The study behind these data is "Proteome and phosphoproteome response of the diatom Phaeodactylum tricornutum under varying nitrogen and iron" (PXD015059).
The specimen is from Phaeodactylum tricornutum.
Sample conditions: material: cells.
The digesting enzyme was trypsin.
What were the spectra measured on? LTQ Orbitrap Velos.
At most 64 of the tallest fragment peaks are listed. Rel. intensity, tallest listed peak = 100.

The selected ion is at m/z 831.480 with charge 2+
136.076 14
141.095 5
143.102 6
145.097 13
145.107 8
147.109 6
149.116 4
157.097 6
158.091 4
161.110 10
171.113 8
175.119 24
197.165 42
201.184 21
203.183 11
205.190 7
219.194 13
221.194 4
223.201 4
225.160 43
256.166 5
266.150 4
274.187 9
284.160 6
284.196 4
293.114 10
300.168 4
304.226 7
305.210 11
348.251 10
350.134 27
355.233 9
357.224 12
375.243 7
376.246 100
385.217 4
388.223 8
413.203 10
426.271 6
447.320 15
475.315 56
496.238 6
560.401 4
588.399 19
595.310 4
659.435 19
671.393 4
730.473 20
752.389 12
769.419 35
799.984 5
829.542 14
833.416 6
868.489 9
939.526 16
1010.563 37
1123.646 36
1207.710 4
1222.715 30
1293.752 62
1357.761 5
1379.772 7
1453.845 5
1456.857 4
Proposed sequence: [iTRAQ8plex]-AVIAAVPSVEM[Oxidation]VR (0.99)
Modified residues: an iTRAQ 8-plex tag on the N-terminus and oxidation on M11; Elemental formula: C66[13C]7H128N19[15N]O21S; Monoisotopic mass: 1660.9489 Da; Matched intensity: 56%; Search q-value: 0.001; Protein: glutamate-1-semialdehyde 2,1-aminomutase (PTTT1_LOCUS9835, A0A8J9S1V9); Precursor neutral mass: 1660.945 Da
Peak assignments: 175.12 = y1; 274.19 = y2; 833.42 = y7; 376.25 = b1; 475.32 = b2; 588.40 = b3; 659.44 = b4; 730.47 = b5; 829.54 = b6; 158.09 = y1-NH3; 357.22 = y3-CH4SO; 769.42 = y7-CH4SO; 868.49 = y8-CH4SO; 939.53 = y9-CH4SO; 1010.56 = y10-CH4SO; 1123.65 = y11-CH4SO; 1222.72 = y12-CH4SO; 348.25 = a1; 447.32 = a2; 560.40 = a3; 256.17 = internal IAA; 266.15 = internal VPS-H2O; 284.16 = internal VPS; 284.20 = internal VIA; 355.23 = internal VIAA; 413.20 = internal PSVE; 305.21 = cleaved tag